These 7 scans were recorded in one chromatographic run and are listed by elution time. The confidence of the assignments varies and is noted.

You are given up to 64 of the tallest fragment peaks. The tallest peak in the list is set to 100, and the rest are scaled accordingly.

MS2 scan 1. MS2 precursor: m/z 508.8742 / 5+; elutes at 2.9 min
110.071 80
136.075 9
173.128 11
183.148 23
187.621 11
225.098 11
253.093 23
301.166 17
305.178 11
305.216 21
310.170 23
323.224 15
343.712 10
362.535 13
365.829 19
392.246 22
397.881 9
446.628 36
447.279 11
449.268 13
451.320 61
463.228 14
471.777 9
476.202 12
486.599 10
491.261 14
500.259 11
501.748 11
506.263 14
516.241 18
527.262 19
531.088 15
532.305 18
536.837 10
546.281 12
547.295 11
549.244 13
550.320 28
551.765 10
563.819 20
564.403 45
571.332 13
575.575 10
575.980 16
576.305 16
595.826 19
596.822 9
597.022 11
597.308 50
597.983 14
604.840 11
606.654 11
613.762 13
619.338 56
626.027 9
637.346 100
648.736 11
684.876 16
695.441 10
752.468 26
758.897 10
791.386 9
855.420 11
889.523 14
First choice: [TMTpro]-SGTSIPLHDHPGM[Oxidation]HGMLK[TMTpro] with an M+1 precursor
Confidence: 75%
Next best: [TMTpro]-SGTSIPLHDHP[Oxidation]GMHGMLK[TMTpro] with an M+1 precursor, 20%
The doubt is over which residue is modified.
Protein match: 2-aminoethanethiol dioxygenase (ADO, Q96SZ5) | Protein positions: 105-122
What each peak is for the first candidate:
110.071 immonium H
225.098 int(HD-CO)
253.093 int(HD)
305.216 cleaved tag
392.246 b1
449.268 b2
451.320 y1
463.228 int(PLHD)
527.262 y11^3
532.305 b3-H2O
547.295 y7^2
550.320 b3
563.819 y8-CH4SO^2
564.403 y2
595.826 y8^2
597.308 y13^3
619.338 b4-H2O
637.346 b4
695.441 y3
752.468 y4
889.523 y5

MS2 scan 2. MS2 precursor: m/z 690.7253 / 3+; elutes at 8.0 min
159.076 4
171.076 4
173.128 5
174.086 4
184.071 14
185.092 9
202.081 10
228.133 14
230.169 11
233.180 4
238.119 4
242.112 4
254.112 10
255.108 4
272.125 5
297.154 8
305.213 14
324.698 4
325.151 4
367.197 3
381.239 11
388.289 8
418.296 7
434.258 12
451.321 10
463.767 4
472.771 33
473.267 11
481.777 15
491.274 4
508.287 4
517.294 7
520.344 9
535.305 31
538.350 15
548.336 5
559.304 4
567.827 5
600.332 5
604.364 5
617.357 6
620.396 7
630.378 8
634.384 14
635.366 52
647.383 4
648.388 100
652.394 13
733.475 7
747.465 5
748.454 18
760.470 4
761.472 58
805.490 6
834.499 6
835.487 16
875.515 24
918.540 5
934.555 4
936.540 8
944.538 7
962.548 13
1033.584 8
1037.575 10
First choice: [TMTpro]-ETLLNSATTSLN[Ammonia-loss]SK[TMTpro]
Confidence: 70%
Next best: something unlisted, 30%
What each peak is:
159.076 int(SA)
174.086 int(NS-CO)
184.071 int(NS-H2O)
202.081 int(NS)
228.133 int(LN)
305.213 cleaved tag
434.258 b1
451.321 y1
517.294 b2-H2O
520.344 y2-H2O
535.305 b2
538.350 y2
617.357 y3-H2O
620.396 a3
630.378 b3-H2O
635.366 y3
648.388 b3
733.475 a4
748.454 y4
761.472 b4
835.487 y5
875.515 b5
934.555 a6
936.540 y6
944.538 b6-H2O
962.548 b6
1033.584 b7
1037.575 y7

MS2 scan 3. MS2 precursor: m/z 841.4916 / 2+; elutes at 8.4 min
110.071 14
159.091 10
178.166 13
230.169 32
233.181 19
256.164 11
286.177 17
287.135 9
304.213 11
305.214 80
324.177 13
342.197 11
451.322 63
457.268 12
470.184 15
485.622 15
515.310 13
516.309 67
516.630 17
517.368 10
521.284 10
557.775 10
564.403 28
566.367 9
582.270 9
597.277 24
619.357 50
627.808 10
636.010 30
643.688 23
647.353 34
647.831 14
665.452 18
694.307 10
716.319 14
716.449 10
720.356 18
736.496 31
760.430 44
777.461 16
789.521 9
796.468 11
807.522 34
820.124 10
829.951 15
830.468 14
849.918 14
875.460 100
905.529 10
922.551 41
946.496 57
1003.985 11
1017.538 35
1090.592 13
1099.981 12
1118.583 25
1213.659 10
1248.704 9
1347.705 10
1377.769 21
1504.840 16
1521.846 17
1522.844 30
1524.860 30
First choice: [TMTpro]-PNMIDAATLK[TMTpro]
Confidence: 99%
Precursor mass error: -2.6 ppm | Bond coverage: 8 of 9 | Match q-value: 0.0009 | Protein match: Fibrinogen gamma chain (FGG, P02679) | Protein positions: 102-111
What each peak is:
286.177 int(ATL)
305.214 cleaved tag
451.322 y1
516.309 b2
564.403 y2
619.357 a3
647.353 b3
665.452 y3
736.496 y4
760.430 b4
789.521 y5-H2O
807.522 y5
875.460 b5
905.529 y6-NH3
922.551 y6
946.496 b6
1017.538 b7
1090.592 a8
1118.583 b8
1213.659 b9-H2O

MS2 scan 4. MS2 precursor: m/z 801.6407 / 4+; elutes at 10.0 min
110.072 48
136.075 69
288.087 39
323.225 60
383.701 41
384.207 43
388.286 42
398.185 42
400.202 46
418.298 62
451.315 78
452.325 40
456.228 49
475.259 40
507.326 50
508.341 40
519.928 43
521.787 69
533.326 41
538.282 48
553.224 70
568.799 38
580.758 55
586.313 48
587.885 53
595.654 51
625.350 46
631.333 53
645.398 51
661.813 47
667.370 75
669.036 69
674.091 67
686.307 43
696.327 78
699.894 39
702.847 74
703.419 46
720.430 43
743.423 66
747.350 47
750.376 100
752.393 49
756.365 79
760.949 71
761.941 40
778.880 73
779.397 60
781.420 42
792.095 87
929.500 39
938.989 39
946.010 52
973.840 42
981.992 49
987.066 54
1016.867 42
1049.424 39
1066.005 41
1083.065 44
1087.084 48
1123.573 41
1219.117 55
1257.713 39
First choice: [TMTpro]-DLC[Carbamidomethyl]GC[Carbamidomethyl]YSVSSVLPGC[Carbamidomethyl]AEPWNHGK[TMTpro] with an M+2 precursor
Confidence: 90%
Bond coverage: 9 of 22 | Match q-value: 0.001 | Protein match: Immunoglobulin heavy constant alpha 1 (IGHA1, P01876) | Protein positions: 178-200
What each peak is:
110.072 immonium H
136.075 immonium Y
451.315 y1
508.341 y2
521.787 y6^2
533.326 b2
586.313 y7^2
645.398 y3
696.327 y22^4
750.376 b4
778.880 y11^2

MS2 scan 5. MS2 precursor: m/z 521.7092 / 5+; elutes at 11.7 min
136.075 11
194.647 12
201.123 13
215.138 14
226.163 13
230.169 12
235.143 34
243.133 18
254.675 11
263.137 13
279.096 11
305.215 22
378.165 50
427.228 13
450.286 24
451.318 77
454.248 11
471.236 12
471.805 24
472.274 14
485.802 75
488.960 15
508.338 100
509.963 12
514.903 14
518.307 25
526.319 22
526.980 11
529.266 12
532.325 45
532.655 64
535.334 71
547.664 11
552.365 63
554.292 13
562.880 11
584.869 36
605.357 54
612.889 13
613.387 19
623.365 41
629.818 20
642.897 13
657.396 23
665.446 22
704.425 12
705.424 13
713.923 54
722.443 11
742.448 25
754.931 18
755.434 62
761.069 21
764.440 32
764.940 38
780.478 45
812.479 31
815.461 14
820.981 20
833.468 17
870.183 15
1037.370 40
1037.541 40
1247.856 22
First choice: [TMTpro]-DRLPLAVVGSNTIIEVN[Deamidated]GK[TMTpro]
Confidence: 90%
Precursor mass error: -1.8 ppm | Bond coverage: 12 of 18 | Protein match: Septin-7 (SEPTIN7, Q16181) | Protein positions: 242-260
What each peak is:
215.138 int(TI)
226.163 y1^2
243.133 int(IE)
254.675 y2^2
305.215 cleaved tag
450.286 b5^2
451.318 y1
485.802 b6^2
508.338 y2
518.307 parent-NH3^5
535.334 b7^2
584.869 b8^2
605.357 y3-H2O
613.387 b9^2
623.365 y3
704.425 y4-H2O
713.923 b11^2
722.443 y4
755.434 b12-H2O^2
764.440 b12^2
764.940 b12^2 iso1
812.479 b13-NH3^2
820.981 b13^2
833.468 y5-H2O

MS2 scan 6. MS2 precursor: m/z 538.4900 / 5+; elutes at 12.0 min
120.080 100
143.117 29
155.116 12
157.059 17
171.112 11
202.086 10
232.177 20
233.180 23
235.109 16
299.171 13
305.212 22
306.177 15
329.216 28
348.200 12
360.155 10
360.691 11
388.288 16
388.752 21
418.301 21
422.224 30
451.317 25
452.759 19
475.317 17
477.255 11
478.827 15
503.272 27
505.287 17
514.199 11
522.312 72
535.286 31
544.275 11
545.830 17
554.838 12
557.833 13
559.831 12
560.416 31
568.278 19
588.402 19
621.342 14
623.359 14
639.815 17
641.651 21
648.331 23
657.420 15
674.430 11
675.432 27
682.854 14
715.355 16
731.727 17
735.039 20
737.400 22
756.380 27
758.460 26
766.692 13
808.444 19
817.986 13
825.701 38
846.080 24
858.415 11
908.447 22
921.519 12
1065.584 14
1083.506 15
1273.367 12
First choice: [TMTpro]-LGLSFNSISAVDN[Deamidated]GSLANTPHLR
Confidence: 70%
Next best: [TMTpro]-LGLSFN[Deamidated]SISAVDNGSLANTPHLR, 15%
Protein match: Decorin (DCN, P07585) | Protein positions: 250-272
What each peak is for the first candidate:
120.080 immonium F
299.171 int(LAN)
305.212 cleaved tag
348.200 int(PHL)
360.691 y6-NH3^2
418.301 b1
452.759 y8-NH3^2
475.317 b2
505.287 y4-NH3
522.312 y4
588.402 b3
623.359 y5
657.420 b4-H2O
675.432 b4
737.400 y6
808.444 y7
921.519 y8
1065.584 y10

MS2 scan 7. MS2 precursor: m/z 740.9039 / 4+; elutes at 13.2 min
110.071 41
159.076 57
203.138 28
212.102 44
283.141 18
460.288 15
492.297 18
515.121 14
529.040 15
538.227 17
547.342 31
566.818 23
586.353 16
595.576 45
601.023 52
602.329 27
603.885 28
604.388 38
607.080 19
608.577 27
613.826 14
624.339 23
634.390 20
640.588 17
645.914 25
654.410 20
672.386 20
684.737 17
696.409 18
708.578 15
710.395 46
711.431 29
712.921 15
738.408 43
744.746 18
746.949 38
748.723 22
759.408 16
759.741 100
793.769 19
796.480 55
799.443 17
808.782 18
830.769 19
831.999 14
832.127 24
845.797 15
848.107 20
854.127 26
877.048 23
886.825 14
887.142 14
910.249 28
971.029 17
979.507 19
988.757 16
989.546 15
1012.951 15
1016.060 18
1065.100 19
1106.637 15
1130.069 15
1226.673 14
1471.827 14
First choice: [TMTpro]-K[TMTpro]VADALTNAVAHVDDM[Oxidation]PNALSAL
Confidence: 80%
Next best: [TMTpro]-K[TMTpro]VADALTNAVAHVDDMP[Oxidation]NALSAL, 10%
The doubt is over which residue is modified.
Protein match: Hemoglobin subunit alpha (HBA1, P69905) | Protein positions: 62-84
What each peak is for the first candidate:
110.071 immonium H
203.138 y2
283.141 int(PNA)
547.342 b5^2
603.885 b6^2
604.388 b6^2 iso1
654.410 b7^2
710.395 b15^3
711.431 b8^2
746.949 b9^2
759.408 b16^3
796.480 b10^2
831.999 b11^2
1065.100 b15^2

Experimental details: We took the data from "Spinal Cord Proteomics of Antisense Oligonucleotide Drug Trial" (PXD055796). Sample source (organism): Homo sapiens. Experimental condition: run type: fraction series; material: spinal cord tissue; extract: high-pH reversed-phase peptide fraction; fraction: 05. Peptides were generated by digestion with trypsin. Peptides were fragmented with HCD and the spectra were recorded on Orbitrap Astral.